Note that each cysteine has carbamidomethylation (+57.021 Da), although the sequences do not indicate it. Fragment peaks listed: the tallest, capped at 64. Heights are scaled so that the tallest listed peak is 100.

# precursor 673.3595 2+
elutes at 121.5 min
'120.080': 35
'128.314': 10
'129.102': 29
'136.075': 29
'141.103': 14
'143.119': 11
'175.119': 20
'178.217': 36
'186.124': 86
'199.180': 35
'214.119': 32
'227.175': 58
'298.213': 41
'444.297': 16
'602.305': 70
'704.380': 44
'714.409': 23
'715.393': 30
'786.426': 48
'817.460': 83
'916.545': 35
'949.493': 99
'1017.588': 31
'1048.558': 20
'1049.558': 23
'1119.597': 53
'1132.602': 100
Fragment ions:
  175.119 y1
  444.297 y4
  704.380 y6
  817.460 y7
  916.545 y8
  1017.588 y9
  1132.602 y10
  214.119 b2
  186.124 a2
ID: NVDTVLMELGVR
Certainty: secure
Other contenders: none
PTMs: none | Monoisotopic mass: 1344.7071 Da | Intensity explained: 40% | Cleavages seen: 7 of 11 | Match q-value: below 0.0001 | Protein's organism: Homo sapiens | Neutral mass: 1344.704 Da | Residues whose order the peaks leave open: N1-V2, M7-E8, L9-V11
Probably co-isolated: LLAVYALPSWGR/2 at m/z 673.38, with b2 227.175, b3 298.213, y5 602.305, y6 715.393, y7 786.426, y8 949.493, y9 1048.558, y10 1119.597

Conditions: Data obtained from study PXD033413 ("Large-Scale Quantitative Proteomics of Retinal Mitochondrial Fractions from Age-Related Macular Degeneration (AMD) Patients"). Origin (species): Homo sapiens. Recorded for this sample: material: retinal pigment epithelium, organelle-enriched fraction; clinical group: early AMD (Minnesota Grading System stage 2). Proteolytic enzyme: trypsin. Measured on Orbitrap Fusion Lumos.